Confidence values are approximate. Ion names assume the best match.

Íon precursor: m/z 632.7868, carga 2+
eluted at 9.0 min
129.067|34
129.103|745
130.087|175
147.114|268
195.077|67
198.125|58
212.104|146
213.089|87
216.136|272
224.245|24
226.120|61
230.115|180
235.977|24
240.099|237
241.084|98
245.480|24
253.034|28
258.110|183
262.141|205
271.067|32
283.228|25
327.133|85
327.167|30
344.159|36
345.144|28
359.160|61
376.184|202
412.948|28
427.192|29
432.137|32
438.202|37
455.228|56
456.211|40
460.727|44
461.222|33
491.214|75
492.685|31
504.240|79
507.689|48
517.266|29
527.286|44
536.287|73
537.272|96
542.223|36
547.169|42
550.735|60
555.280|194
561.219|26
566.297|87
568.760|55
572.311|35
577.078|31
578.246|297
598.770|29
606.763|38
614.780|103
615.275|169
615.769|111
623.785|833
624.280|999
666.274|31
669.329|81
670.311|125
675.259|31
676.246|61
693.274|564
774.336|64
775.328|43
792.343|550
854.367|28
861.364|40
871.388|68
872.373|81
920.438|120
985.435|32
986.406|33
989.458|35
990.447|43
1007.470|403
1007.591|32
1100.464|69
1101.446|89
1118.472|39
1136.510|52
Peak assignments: y(1) +K at 147.114 | y(2) +D at 262.141 | y(3) +N at 376.184 | y(4) +D at 491.214 | y(5) +S at 578.246 | y(6) +D at 693.274 | y(7) +V at 792.343 | y(8) +K at 920.438 | y(8) 2+ at 460.727 | y(9) +S at 1007.470 | y(9) 2+ at 504.240 | y(10) +E at 1136.510 | y(10) 2+ at 568.760 | b(2) +QE at 258.110 | b(3) +S at 345.144 | b(5) +KV at 572.311 | b(10) at 1118.472 | y(1)-H2O at 129.103 | y(1)-NH3 at 130.087 | y(3)-NH3 at 359.160 | y(5)-NH3 at 561.219 | y(6)-H2O at 675.259 | y(6)-NH3 at 676.246 | y(7)-H2O at 774.336 | y(9)-H2O at 989.458 | y(9)-NH3 at 990.447 | b(2)-H2O at 240.099 | b(2)-NH3 at 241.084 | b(3)-H2O at 327.133 | b(4)-H2O at 455.228 | b(4)-NH3 at 456.211 | b(5)-NH3 at 555.280 | b(6)-H2O at 669.329 | b(6)-NH3 at 670.311 | b(8)-H2O at 871.388 | b(8)-NH3 at 872.373 | b(9)-H2O at 985.435 | b(9)-NH3 at 986.406 | b(10)-H2O at 1100.464 | b(10)-NH3 at 1101.446 | b(10)-H2O 2+ at 550.735 | a(2) at 230.115 | p-H2O 2+ at 623.785 | p-NH3 2+ at 624.280 | internal-SK-H2O at 198.125 | internal-SK at 216.136 | internal-DSDN at 432.137
Sequence: QESKVDSDNDK
P(correct): 99%
Modifications: none; Elemental formula: C49H81N15O24; Monoisotopic mass: 1263.5579 Da; Matched intensity: 81%; Bond coverage: 10 of 10; Protein match: La-related protein 1-like (LOC113508673, A0A7E5X2W4); Measured neutral mass: 1263.559 Da; Order taken from the database: none

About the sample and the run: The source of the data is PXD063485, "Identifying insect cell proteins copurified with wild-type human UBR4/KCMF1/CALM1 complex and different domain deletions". The sample is from Trichoplusia ni. Recorded for this sample: strain: High Five cells; material: purified recombinant human UBR4/KCMF1/CALM1 complex with copurified insect proteins; extract: HisTrap affinity and size-exclusion purification. The peptides result from digestion with trypsin. The mass spectrometer used was Orbitrap Exploris 480, with HCD as the fragmentation method.